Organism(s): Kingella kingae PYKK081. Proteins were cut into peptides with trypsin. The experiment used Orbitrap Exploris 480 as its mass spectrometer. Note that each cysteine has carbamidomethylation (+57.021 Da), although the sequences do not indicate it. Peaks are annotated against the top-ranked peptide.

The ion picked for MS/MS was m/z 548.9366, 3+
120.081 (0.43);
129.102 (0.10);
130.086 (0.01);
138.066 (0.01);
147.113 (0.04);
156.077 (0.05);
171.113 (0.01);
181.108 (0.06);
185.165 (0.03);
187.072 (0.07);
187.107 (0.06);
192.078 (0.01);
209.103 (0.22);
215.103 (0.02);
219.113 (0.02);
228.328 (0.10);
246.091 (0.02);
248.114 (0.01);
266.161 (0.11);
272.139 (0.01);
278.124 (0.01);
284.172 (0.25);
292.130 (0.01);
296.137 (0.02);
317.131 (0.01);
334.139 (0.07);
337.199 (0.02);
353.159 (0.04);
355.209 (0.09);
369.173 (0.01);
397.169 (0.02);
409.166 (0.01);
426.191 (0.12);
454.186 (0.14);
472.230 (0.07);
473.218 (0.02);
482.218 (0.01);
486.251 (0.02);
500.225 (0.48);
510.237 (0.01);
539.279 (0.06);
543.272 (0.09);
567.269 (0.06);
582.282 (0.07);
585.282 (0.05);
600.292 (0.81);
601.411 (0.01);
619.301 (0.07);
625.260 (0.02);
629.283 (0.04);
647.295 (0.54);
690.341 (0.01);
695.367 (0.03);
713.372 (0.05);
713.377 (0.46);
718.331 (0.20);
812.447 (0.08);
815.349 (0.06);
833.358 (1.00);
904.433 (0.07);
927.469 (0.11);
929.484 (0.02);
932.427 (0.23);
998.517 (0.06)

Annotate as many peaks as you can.
y1 147.113, y2 284.172, y3 355.209, y4 486.251, y5 543.272, y5^2 272.139, y6 600.292, y7 713.377, y8 812.447, y9 927.469, y10 998.517, b2 209.103, b3 296.137, b4 353.159, b5 500.225, b6 647.295, b7 718.331, b8 833.358, b9 932.427, y1-18 129.102, y1-17 130.086, y2-18 266.161, y3-18 337.199, b3-18 278.124, b5-18 482.218, b6-18 629.283, b8-18 815.349, a2 181.108, a5 472.230, a6 619.301, a7 690.341, a9 904.433, internal LG 171.113, internal AD 187.072, internal DV-28 187.107, internal DV 215.103, internal FA 219.113, internal GGM 246.091, internal SGF 292.130, internal GGMA 317.131, internal FAD 334.139, imm(F) 120.081

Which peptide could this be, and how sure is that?
HASGFFADVLGGMAHK (99%)

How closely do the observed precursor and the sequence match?
Theoretical m/z = 548.9366, thus error = +0.1 ppm.